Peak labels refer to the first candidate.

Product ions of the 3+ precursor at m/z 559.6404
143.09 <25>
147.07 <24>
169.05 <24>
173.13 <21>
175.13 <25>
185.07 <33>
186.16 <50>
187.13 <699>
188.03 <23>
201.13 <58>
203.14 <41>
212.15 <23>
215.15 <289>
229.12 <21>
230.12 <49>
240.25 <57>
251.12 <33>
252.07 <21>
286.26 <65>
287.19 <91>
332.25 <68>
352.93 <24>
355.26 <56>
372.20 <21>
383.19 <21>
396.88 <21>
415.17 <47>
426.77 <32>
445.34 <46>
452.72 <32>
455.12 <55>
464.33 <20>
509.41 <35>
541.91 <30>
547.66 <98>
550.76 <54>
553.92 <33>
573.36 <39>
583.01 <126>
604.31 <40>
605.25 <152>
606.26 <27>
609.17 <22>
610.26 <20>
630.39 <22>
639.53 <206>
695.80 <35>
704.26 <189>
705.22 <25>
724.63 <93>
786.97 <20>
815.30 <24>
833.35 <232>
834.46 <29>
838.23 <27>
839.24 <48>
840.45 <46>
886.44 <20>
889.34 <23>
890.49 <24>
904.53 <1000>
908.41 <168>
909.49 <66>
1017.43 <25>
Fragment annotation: 175.13 y1 +R | 573.36 y5 | 908.41 y8 +PTH | 547.66 y9++ +K(+57.02) | 583.01 y10++ +A | 639.53 y11++ +L | 724.63 y13++ +GL | 230.12 b2 +DN | 287.19 b3 +G | 909.49 y8 iso1
Candidates, best first:
* DNGLLAK(+57.02)PTHGDIIR: 90%
Calculated mass: 1675.9006 Da | Mass error: -0.7 ppm | From protein: Ornithine aminotransferase, mitochondrial (OAT, P04181) | Position in protein: 399-413 | Precursor neutral mass: 1675.899 Da

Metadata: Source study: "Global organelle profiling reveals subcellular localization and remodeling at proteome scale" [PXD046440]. The study covers Homo sapiens and Human coronavirus OC43. The sample: strain: HEK293; material: cells. For digestion, trypsin was used. Fragmentation was carried out by HCD, with Orbitrap Fusion Lumos as the instrument. Fragment m/z values are accurate only to about 0.5.